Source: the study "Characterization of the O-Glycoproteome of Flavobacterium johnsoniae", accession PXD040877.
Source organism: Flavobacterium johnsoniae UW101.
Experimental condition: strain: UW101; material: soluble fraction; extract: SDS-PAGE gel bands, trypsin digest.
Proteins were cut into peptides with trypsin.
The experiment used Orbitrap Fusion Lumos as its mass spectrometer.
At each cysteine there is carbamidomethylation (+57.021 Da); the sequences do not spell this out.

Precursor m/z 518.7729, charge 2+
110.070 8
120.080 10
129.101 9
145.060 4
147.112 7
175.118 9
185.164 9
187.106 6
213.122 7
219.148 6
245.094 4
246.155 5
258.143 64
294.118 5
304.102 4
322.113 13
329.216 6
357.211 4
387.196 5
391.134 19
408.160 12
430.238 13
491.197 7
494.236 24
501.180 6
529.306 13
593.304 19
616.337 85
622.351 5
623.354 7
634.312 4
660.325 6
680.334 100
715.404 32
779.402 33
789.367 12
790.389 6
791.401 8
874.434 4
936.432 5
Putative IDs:
  SGLVSVTM[Oxidation]AR [99%]
Modifications: oxidation on M8 | Matched intensity: 69% | Cleavages seen: 7 of 9 | Protein match: Periplasmic chaperone PpiD (Fjoh_1415, A5FK18) | Protein positions: 555-564 | Organism: Flavobacterium johnsoniae | Measured neutral mass: 1035.531 Da | Order not fixed by the main ion series: S1-G2, T7-M8
Ions assigned:
- y1, 175.118
- y2, 246.155
- y4, 494.236
- y5, 593.304
- y6, 680.334
- y7, 779.402
- b2, 145.060
- b3, 258.143
- b4, 357.211
- y4-64, 430.238
- y5-64, 529.306
- y6-64, 616.337
- y7-64, 715.404
- a4, 329.216
- internal-VS, 187.106